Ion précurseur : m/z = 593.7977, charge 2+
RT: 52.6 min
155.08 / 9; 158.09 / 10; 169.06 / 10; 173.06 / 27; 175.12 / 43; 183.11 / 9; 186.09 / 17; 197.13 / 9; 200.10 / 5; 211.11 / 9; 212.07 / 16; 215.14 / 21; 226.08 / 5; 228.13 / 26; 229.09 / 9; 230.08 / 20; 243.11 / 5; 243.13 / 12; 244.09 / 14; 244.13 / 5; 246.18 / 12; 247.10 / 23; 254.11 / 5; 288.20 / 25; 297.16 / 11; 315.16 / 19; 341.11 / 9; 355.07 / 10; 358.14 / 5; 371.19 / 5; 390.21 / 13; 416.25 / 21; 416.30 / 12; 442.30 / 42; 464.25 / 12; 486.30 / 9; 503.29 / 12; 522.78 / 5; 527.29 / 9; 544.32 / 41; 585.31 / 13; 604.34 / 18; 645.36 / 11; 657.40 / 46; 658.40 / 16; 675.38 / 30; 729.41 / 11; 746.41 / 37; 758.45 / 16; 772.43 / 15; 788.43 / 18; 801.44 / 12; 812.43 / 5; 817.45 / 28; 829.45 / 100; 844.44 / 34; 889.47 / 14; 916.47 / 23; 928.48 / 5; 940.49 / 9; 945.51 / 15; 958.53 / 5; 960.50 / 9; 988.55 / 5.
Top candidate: DGGQGDIQQLR - fairly high, 90%
Modifications: none; Molecular formula: C47H79N17O19; Theoretical neutral mass: 1185.5738 Da; Share of listed intensity explained: 35%; Organism: Ruegeria pomeroyi; Measured neutral mass: 1185.581 Da; Stretches of unproven order: D1-G2
Peak identities: 158.09 (y1-NH3); 173.06 (b2); 175.12 (y1); 212.07 (b3-H2O); 230.08 (b3); 243.11 (int(GGQ)); 288.20 (y2); 341.11 (b4-NH3); 358.14 (b4); 527.29 (y4-NH3); 544.32 (y4); 657.40 (y5); 772.43 (y6); 812.43 (y7-NH3); 829.45 (y7)
Likely interfering peptide: LNATGSGTPTIR (2+, m/z 594.32): 228.13 (b2); 486.30 (y4); 788.43 (y8); 889.47 (y9); 960.50 (y10)

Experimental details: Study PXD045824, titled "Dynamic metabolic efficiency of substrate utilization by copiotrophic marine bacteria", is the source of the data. Species listed for the study: Alteromonas macleodii and Ruegeria pomeroyi DSS-3. Recorded for this sample: strain: DSS-3; material: cells; medium: acetate. Protein cleavage by trypsin. The mass spectrometer was Orbitrap Fusion.